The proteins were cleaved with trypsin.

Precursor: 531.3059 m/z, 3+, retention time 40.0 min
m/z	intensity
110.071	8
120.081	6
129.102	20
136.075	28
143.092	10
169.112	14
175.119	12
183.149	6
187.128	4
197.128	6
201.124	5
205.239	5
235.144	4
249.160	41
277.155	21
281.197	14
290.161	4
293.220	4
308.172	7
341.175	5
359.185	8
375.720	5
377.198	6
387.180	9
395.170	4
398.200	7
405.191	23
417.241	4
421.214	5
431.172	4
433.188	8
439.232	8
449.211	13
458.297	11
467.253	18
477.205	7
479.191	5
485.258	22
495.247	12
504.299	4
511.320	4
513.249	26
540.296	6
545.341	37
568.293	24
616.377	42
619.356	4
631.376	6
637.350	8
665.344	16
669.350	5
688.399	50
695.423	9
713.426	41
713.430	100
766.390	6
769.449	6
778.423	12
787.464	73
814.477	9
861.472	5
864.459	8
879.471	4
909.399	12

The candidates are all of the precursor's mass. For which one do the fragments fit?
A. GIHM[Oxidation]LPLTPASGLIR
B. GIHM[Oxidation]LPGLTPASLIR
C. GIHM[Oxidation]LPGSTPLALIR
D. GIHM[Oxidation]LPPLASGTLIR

(A)
Counting the matched b and y ions gives 10 for A, 4 for B, 4 for C and 4 for D.

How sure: 99%
Interpreted peaks: 175.119 = y1; 545.341 = y5; 616.377 = y6; 713.430 = y7; 814.477 = y8; 308.172 = b3; 568.293 = b5; 665.344 = b6; 778.423 = b7; 879.471 = b8; 695.423 = y7-18; 504.299 = y10-17^2; 290.161 = b3-18; 861.472 = b8-18; 540.296 = a5; 637.350 = a6; 110.071 = imm H